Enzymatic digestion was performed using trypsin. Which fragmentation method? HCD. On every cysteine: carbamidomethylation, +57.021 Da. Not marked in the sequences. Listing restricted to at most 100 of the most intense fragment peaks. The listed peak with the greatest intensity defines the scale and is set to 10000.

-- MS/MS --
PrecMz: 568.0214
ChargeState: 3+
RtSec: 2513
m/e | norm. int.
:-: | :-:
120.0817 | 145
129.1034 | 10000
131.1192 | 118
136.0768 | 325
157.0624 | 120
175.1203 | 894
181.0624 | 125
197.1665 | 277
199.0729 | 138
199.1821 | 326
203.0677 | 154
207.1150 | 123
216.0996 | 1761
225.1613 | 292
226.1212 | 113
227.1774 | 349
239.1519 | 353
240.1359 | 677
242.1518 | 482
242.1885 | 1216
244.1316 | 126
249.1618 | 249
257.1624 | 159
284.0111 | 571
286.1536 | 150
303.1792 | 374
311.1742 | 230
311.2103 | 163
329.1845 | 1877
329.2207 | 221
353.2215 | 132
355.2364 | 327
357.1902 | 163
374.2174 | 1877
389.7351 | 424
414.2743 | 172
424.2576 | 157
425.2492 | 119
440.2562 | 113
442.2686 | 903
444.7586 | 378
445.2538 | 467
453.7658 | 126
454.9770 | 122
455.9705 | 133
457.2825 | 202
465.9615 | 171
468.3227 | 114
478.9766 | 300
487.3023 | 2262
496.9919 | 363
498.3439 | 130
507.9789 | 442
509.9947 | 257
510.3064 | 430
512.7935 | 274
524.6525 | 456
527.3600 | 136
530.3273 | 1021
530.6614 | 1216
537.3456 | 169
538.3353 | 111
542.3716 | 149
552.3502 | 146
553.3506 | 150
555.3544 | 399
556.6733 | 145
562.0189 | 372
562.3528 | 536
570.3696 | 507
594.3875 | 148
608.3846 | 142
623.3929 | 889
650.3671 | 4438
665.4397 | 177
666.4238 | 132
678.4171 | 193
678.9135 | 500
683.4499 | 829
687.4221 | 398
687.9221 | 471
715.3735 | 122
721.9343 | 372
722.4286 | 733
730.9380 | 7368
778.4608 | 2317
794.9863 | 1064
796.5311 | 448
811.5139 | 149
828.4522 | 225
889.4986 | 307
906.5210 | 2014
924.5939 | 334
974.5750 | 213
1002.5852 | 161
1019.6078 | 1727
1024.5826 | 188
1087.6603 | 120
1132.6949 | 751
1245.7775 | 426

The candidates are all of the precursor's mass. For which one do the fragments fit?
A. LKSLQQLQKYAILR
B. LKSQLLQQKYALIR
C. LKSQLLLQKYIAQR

C
How many b and y ions does each candidate match? 9 for A, 15 for B and 25 for C.

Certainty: 99%
Fragment annotation: Imm-Y (136.08); y1 (175.12); LL-CO internal (199.18); SQ internal (216.10); b2-NH3 (225.16); LL internal (227.18); QL internal (242.15); b2 (242.19); QK internal (257.16); y2-NH3 (286.15); y2 (303.18); SQL-H2O internal (311.17); b3-H2O (311.21); SQL internal (329.18); b3 (329.22); QLL internal (355.24); y3-NH3 (357.19); y3 (374.22); y6^2 (389.74); b4-NH3 (440.26); SQLL internal (442.27); y7-NH3^2 (445.25); y7^2 (453.77); b4 (457.28); QLLL internal (468.32); y4 (487.30); y8^2 (510.31); y13^3 (530.33); y13^3 iso1 (530.66); a5 (542.37); b5-H2O (552.35); precursor-H2O^3 (562.02); precursor-H2O^3 iso1 (562.35); b5 (570.37); b10^2 (608.38); y10^2 (623.39); y5 (650.37); b6-H2O (665.44); b6-NH3 (666.42); y11-NH3^2 (678.91); b6 (683.45); y11^2 (687.42); y11^2 iso1 (687.92); y12-H2O^2 (721.93); y12-NH3^2 (722.43); y12^2 (730.94); y6 (778.46); y13^2 (794.99); b7 (796.53); y7-NH3 (889.50); y7 (906.52); b8 (924.59); y8-NH3 (1002.59); y8 (1019.61); y9 (1132.69); y10 (1245.78)